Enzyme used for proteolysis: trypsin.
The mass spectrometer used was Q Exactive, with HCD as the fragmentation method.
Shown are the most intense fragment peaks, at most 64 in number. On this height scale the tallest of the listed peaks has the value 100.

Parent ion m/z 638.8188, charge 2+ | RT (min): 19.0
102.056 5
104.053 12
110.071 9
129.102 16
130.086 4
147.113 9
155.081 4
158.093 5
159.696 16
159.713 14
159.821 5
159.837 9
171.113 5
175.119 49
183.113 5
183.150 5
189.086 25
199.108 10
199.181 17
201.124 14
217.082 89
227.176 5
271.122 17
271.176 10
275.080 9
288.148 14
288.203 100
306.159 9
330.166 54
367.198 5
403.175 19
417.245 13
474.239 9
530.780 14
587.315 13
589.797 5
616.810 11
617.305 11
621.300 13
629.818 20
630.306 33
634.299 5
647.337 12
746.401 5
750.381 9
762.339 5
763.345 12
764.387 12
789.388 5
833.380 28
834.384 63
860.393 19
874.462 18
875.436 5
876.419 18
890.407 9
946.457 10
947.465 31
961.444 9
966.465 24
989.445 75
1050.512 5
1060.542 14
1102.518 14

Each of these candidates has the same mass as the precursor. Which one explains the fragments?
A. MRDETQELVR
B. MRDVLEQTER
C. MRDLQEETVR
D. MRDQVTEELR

The peptide is MRDQVTEELR (D).

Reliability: 99%
Explained peaks:
mz,ion
102.056,immonium E
104.053,immonium M
158.093,y1-NH3
175.119,y1
271.122,b2-NH3
271.176,y2-NH3
288.148,b2
288.203,y2
330.166,int. VTE
403.175,b3
417.245,y3
629.818,prec-H2O++
630.306,b5
647.337,y5
746.401,y6
860.393,b7
874.462,y7
1102.518,b9